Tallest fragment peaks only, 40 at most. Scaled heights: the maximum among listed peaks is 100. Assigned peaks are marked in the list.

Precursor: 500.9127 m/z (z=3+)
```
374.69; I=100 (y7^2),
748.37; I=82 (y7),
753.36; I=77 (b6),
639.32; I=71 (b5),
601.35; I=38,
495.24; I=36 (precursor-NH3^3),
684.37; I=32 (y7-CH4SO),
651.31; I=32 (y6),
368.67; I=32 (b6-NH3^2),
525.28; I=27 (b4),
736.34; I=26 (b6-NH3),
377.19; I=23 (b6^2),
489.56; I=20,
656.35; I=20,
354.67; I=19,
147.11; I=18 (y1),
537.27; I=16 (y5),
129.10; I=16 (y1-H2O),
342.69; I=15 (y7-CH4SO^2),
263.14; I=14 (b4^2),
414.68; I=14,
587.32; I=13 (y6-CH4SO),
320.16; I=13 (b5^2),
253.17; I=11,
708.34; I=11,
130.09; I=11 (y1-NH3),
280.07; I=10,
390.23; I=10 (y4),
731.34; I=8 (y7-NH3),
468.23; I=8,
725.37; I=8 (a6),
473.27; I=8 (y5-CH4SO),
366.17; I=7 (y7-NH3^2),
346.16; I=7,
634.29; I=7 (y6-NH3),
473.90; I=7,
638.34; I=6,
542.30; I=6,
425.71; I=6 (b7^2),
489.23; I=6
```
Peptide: (+26)-IRNDNNPNM(ox)SGVK
Certainty: 50%
Lower-ranked matches: other (50%)
Precursor neutral mass: 1499.716 Da

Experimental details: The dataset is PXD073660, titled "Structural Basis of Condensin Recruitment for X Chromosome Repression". Organism: Caenorhabditis elegans. Recorded for this sample: treatment: BS3 cross-linking; dose: 0.5 mM BS3; extract: in-gel trypsin digest of cross-linked bands. Enzyme: trypsin. These spectra were measured on Orbitrap Ascend.